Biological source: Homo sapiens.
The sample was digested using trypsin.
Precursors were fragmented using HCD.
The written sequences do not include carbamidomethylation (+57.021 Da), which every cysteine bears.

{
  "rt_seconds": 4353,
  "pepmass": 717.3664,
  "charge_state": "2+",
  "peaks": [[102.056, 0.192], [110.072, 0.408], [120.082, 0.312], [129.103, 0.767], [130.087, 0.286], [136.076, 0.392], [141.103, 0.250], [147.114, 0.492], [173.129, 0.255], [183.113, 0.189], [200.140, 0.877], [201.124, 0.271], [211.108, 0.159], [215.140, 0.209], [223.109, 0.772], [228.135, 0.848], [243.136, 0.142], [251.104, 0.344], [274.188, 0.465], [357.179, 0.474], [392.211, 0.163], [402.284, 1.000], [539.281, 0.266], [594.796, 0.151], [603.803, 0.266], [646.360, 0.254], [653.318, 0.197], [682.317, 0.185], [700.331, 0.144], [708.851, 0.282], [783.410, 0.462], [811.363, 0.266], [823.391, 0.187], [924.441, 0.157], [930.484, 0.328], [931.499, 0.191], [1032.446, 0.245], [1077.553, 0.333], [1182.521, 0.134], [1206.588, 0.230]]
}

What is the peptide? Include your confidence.
NLEFFHEDVRK (prob. 0.99)

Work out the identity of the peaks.
147.114 -> y1, 402.284 -> y3, 646.360 -> y5, 783.410 -> y6, 392.211 -> y6 2+, 930.484 -> y7, 1077.553 -> y8, 539.281 -> y8 2+, 1206.588 -> y9, 603.803 -> y9 2+, 228.135 -> b2, 357.179 -> b3, 1032.446 -> b8, 129.103 -> y1-H2O, 130.087 -> y1-NH3, 594.796 -> y9-H2O 2+, 211.108 -> b2-NH3, 200.140 -> a2, 708.851 -> prec-NH3 2+, 215.140 -> LE-CO internal, 243.136 -> LE internal, 102.056 -> imm(E), 110.072 -> imm(H), 120.082 -> imm(F)

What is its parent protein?
Sickle tail protein homolog (KIAA1217, Q5T5P2), residues 1179 to 1189.

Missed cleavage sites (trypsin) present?
It contains 1, located after R10.